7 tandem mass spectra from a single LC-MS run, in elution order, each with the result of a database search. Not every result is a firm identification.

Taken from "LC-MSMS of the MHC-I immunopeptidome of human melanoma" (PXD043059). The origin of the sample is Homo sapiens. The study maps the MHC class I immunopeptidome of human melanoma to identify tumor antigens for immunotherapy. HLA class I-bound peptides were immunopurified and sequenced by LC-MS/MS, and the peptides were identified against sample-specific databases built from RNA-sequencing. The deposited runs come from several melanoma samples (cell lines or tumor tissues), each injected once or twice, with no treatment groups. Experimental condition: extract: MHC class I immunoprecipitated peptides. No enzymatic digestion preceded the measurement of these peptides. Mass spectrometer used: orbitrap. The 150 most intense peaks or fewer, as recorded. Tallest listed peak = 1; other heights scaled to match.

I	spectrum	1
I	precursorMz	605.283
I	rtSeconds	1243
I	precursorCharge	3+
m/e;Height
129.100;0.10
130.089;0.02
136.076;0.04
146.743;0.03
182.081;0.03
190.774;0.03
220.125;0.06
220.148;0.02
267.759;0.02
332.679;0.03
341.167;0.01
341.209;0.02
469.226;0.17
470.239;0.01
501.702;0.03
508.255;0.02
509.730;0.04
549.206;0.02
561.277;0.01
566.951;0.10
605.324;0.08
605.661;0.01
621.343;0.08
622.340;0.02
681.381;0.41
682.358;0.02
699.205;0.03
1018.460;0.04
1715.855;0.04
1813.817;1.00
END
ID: no peptide assigned

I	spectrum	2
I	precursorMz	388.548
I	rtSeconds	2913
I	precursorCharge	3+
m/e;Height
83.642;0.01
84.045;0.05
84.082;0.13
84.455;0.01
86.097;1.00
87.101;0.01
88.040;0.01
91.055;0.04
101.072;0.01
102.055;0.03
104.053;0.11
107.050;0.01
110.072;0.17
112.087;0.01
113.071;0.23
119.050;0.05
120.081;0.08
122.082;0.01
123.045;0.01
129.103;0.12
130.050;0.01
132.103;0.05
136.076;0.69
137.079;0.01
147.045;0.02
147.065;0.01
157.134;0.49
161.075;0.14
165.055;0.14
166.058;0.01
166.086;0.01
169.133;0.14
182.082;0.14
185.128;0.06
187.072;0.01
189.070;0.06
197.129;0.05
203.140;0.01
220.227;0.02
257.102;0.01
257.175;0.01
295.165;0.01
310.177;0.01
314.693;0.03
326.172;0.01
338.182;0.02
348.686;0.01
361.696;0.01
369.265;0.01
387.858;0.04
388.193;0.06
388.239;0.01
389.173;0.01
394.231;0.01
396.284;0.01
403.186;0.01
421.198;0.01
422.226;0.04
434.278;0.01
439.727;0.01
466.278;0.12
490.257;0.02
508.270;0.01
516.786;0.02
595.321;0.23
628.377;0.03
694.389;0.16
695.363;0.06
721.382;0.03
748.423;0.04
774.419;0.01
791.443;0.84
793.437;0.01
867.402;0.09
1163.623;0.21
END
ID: AIGMPVEKRY (confident)
Modifications: none | Monoisotopic mass: 1162.6169 Da | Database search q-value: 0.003 | Source protein: Major facilitator superfamily domain-containing protein 10 (MFSD10, Q14728) | Residues: 74-83
Identified fragments: 84.045 immonium E-H2O, 84.082 immonium K-NH3, 86.097 immonium L/I, 87.101 immonium L/I iso1, 102.055 immonium E, 104.053 immonium M, 112.087 immonium R-NH3, 136.076 immonium Y, 137.079 immonium Y iso1, 157.134 a2, 161.075 GM-CO internal, 169.133 PV-CO internal, 182.082 y1, 185.128 b2, 189.070 GM internal, 197.129 PV internal, 326.172 PVE internal, 338.182 y2, 466.278 y3, 490.257 y8++, 595.321 y4, 694.389 y5, 774.419 y6-NH3, 791.443 y6, 1163.623 prec

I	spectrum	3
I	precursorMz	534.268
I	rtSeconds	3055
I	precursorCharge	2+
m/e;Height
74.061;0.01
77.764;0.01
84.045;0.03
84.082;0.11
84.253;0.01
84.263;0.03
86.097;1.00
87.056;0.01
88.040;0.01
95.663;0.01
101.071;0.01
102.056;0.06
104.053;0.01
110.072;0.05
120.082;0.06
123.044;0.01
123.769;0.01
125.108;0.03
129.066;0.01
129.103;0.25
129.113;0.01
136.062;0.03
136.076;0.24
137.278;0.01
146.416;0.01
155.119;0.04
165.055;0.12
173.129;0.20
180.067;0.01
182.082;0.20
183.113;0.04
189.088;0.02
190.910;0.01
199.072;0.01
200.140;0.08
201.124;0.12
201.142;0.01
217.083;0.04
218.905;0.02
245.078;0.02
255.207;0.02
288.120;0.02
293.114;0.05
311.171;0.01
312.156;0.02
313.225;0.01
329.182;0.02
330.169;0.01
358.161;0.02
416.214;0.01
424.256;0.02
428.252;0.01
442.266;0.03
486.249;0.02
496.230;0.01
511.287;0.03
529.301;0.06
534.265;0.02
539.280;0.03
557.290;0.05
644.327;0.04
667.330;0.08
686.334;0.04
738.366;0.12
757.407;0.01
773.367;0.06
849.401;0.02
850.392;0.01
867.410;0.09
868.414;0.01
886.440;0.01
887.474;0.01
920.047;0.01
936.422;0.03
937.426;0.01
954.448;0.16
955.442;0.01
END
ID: LSEAKLDEY (probable)
Modifications: none | Monoisotopic mass: 1066.5183 Da | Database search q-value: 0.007 | Source protein: REST corepressor 1 (RCOR1, Q9UKL0) | Residues: 144-152
Identified fragments: 84.045 immonium E-H2O, 84.082 immonium K-NH3, 86.097 immonium L/I, 88.040 immonium D, 102.056 immonium E, 136.076 immonium Y, 173.129 a2, 182.082 y1, 183.113 b2-H2O, 189.088 SE-CO internal, 199.072 SE-H2O internal, 200.140 AK internal, 201.124 b2, 201.142 AK internal iso1, 217.083 SE internal, 245.078 DE internal, 288.120 SEA internal, 293.114 y2-H2O, 311.171 EAK-H2O internal, 312.156 b3-H2O, 313.225 AKL internal, 329.182 EAK internal, 330.169 b3, 358.161 LDE internal, 416.214 SEAK internal, 428.252 AKLD internal, 442.266 EAKL internal, 511.287 b5-H2O, 529.301 b5, 534.265 prec++, 667.330 y5, 738.366 y6, 757.407 b7, 849.401 y7-H2O, 850.392 y7-NH3, 867.410 y7, 868.414 y7 iso1, 886.440 b8, 936.422 y8-H2O, 937.426 y8-H2O iso1, 954.448 y8

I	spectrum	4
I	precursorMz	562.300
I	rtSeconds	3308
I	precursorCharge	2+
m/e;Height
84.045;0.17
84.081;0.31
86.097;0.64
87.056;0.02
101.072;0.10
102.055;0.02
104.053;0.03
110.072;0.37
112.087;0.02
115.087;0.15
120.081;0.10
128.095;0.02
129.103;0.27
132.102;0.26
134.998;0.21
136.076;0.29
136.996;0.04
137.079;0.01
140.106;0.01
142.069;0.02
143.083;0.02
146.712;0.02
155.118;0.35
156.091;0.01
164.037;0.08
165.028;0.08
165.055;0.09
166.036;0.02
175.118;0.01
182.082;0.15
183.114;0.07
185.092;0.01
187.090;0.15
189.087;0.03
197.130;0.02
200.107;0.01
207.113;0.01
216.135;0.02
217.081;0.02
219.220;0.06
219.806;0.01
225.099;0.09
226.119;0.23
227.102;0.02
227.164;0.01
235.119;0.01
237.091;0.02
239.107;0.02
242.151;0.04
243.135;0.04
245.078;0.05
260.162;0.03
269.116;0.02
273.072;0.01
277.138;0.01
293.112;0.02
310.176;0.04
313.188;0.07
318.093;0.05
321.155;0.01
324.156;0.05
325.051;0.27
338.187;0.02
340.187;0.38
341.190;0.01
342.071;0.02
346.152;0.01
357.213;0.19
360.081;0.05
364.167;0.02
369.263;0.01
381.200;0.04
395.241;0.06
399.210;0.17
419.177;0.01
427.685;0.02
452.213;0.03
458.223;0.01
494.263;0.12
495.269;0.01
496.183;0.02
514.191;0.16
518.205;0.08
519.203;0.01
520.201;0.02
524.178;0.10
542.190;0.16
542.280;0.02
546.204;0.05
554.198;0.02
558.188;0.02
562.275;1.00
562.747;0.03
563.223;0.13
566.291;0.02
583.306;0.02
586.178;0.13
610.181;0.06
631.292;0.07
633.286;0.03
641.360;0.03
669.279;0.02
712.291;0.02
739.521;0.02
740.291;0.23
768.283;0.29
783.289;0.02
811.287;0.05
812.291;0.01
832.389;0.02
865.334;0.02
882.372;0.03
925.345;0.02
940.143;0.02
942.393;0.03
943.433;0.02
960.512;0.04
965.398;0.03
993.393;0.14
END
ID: unidentified

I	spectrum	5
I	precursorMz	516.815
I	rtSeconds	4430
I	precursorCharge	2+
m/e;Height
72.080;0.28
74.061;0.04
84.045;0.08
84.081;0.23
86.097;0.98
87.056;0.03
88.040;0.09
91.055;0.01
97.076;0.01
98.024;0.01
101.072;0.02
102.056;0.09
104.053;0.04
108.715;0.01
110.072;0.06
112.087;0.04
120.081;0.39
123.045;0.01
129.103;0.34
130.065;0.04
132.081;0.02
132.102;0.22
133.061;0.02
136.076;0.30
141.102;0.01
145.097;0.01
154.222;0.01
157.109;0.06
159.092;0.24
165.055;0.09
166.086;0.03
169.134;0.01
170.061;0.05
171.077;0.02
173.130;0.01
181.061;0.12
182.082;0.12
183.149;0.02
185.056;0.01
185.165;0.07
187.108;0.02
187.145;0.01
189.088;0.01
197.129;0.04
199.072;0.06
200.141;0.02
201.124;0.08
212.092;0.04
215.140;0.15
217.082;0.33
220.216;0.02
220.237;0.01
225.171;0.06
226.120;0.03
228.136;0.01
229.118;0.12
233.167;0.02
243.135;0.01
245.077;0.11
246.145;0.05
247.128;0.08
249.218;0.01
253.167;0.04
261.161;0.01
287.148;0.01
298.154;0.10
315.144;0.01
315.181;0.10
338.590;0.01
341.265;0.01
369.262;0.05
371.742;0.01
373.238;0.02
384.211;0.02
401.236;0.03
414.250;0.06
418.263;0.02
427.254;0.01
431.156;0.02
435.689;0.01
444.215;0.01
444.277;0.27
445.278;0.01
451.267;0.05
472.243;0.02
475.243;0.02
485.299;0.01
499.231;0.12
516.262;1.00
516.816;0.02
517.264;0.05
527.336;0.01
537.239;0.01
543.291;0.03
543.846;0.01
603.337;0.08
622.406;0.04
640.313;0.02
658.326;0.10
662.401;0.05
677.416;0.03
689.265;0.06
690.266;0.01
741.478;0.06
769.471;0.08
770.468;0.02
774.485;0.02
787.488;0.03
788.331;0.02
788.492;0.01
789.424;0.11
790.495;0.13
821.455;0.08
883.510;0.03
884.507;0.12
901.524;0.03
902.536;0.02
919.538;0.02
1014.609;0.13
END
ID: ELKRLFNL (likely)
Identified fragments: 84.045 immonium E-H2O, 84.081 immonium K-NH3, 86.097 immonium L/I, 87.056 immonium N, 102.056 a1, 112.087 immonium R-NH3, 120.081 immonium F, 132.102 y1, 215.140 a2, 228.136 y2-H2O, 229.118 y2-NH3, 243.135 b2, 246.145 y2, 451.267 b7++, 516.816 prec++, 527.336 b4, 622.406 b5-H2O, 662.401 y5, 769.471 b6-H2O, 770.468 b6-H2O iso1, 787.488 b6, 788.492 b6 iso1, 790.495 y6, 883.510 b7-H2O, 884.507 b7-NH3, 901.524 b7

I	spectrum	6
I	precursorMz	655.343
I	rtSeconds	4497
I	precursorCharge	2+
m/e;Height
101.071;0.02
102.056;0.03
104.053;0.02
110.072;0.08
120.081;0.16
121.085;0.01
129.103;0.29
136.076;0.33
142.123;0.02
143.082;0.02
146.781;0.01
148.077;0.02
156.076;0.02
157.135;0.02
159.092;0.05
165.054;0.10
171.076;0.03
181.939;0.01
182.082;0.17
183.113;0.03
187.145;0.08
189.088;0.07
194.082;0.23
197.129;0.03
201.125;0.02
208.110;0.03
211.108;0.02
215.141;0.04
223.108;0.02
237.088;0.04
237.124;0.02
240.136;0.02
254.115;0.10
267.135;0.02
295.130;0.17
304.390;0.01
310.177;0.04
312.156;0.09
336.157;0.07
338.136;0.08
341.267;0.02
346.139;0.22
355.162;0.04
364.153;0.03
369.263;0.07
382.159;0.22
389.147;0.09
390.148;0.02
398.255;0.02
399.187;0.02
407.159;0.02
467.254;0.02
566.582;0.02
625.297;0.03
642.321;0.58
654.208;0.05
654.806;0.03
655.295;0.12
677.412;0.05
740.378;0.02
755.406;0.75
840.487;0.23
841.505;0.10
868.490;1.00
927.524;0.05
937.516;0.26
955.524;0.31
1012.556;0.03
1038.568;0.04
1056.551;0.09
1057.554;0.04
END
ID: unidentified

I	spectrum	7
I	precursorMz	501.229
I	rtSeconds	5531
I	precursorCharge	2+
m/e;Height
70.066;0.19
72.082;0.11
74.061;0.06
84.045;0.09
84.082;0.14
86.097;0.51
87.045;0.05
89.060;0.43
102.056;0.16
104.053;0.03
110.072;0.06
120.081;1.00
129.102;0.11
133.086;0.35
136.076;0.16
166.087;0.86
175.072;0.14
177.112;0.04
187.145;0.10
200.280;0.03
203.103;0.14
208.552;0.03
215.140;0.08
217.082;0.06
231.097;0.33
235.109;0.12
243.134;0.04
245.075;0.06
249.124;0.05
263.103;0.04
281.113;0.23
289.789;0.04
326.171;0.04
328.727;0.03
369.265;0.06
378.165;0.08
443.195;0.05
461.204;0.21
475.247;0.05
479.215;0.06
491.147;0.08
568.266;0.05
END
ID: TEFTIEDF (probable)
Modifications: none | Monoisotopic mass: 1000.4389 Da | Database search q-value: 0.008 | Source protein: Ubiquitin thioesterase OTUB1 (OTUB1, Q96FW1) | Residues: 131-138
Identified fragments: 74.061 a1, 84.045 immonium E-H2O, 86.097 immonium L/I, 102.056 immonium E, 120.081 immonium F, 166.087 y1, 187.145 TI-CO internal, 203.103 a2, 215.140 TI internal, 217.082 ED-CO internal, 231.097 b2, 243.134 IE internal, 245.075 ED internal, 249.124 FT internal, 263.103 y2-H2O, 281.113 y2, 378.165 b3, 461.204 b4-H2O, 479.215 b4